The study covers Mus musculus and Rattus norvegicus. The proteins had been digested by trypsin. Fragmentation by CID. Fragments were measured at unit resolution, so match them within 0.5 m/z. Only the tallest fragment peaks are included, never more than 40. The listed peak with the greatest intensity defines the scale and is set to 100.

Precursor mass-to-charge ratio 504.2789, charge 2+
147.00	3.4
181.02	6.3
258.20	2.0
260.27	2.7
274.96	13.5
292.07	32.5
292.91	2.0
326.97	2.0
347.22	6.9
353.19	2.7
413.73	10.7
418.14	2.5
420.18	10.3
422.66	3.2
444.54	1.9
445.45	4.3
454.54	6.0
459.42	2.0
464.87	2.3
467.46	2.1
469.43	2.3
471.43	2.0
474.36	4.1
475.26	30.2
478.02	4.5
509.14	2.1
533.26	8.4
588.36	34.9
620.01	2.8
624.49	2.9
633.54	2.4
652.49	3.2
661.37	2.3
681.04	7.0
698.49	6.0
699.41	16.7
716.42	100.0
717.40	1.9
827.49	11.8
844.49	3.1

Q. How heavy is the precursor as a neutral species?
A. 1006.543 Da, from (m/z − 1.00728) × 2.

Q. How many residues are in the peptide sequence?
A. Length: 9 residues.

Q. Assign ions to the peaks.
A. 147.00 -> y1 | 260.27 -> y2 | 347.22 -> y3 | 475.26 -> y5 | 588.36 -> y6 | 716.42 -> y7 | 292.07 -> b2 | 420.18 -> b3 | 533.26 -> b4 | 661.37 -> b6 | 698.49 -> y7-H2O | 699.41 -> y7-NH3 | 827.49 -> y8-NH3 | 413.73 -> y8-H2O++ | 274.96 -> b2-NH3 | 717.40 -> y7 13C

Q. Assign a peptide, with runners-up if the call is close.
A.
  YQQLGASLK 0.99

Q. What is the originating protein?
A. BMP/retinoic acid-inducible neural-specific protein 2 (Brinp2, Q6DFY8, Mus musculus), residues 372 to 380 (shared; other genes: 1).

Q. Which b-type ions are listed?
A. b2, b3, b4 and b6.

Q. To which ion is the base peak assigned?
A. The ion y7 gives the peak at m/z 716.42; it corresponds to the last 7 residues (QLGASLK), charge 1+.

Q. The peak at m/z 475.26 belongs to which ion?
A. The peak at m/z 475.26 is assigned to y5, which represents the last 5 residues (GASLK), charge 1+.